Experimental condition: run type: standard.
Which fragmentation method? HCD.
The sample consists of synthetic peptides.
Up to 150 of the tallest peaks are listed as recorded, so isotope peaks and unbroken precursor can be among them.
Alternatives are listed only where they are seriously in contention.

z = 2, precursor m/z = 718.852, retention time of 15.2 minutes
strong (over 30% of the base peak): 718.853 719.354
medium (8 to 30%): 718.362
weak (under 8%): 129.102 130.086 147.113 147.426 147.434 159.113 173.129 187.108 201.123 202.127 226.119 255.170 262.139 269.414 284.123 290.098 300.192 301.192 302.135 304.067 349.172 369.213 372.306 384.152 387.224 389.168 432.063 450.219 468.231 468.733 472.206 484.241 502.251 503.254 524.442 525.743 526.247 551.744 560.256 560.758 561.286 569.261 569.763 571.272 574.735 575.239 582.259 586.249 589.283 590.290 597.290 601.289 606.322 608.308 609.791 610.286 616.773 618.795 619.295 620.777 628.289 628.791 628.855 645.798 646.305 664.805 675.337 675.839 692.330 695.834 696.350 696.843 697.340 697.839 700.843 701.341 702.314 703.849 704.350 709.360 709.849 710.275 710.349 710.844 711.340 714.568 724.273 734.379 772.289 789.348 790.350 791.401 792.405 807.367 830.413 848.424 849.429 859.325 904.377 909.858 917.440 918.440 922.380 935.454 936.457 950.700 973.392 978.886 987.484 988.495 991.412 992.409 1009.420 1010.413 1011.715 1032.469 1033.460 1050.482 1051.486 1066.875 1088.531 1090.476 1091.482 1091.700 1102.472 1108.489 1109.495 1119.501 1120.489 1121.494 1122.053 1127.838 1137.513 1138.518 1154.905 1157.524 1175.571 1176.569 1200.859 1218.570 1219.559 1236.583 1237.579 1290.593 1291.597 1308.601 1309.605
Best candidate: SLVSDSGGQRTSDK
Reliability: confident
Other candidates: -
PTMs: none | Matched intensity: 91% | Bonds covered: 13 of 13 | Observed mass: 1435.689 Da | Stretches of unproven order: none
Peak identities: y1-18 129.10, y1-17 130.09, y1 147.11, int. VS-28 159.11, a2 173.13, int. VS 187.11, b2 201.12, b2 M+1 202.13, y2 262.14, int. VSD-18 284.12, int. SDS 290.10, b3 300.19, b3 M+1 301.19, int. VSD 302.14, y3 349.17, b4-18 369.21, b4 387.22, int. VSDS 389.17, y4 450.22, y9^2 468.23, y9^2 M+1 468.73, b5-18 484.24, b5 502.25, b5 M+1 503.25, y10^2 525.74, y10^2 M+1 526.25, y11-18^2 560.26, y11-18^2 M+1 560.76, a6 561.29, y11^2 569.26, y11^2 M+1 569.76, b6-18 571.27, b6 589.28, b6 M+1 590.29, y5 606.32, y12-18^2 609.79, y12^2 618.80, y12^2 M+1 619.30, b7-18 628.29, b13^2 645.80, b13^2 M+1 646.31, y13^2 675.34, y13^2 M+1 675.84, parent-18^2 709.85, parent-18^2 M+1 710.35, parent^2 718.85, parent^2 M+1 719.35, y6 734.38, y7 791.40, y7 M+1 792.41, y8-18 830.41, y8 848.42, y8 M+1 849.43, y9-18 917.44, y9-18 M+1 918.44, y9 935.45, y9 M+1 936.46, b10 987.48, b10 M+1 988.50, y10-18 1032.47, y10-17 1033.46, y10 1050.48, y10 M+1 1051.49, b11 1088.53, y11-18 1119.50, y11-17 1120.49, y11-17 M+1 1121.49, y11 1137.51, y11 M+1 1138.52, b12 1175.57, b12 M+1 1176.57, y12-18 1218.57, y12-17 1219.56, y12 1236.58, y12 M+1 1237.58, b13 1290.59, b13 M+1 1291.60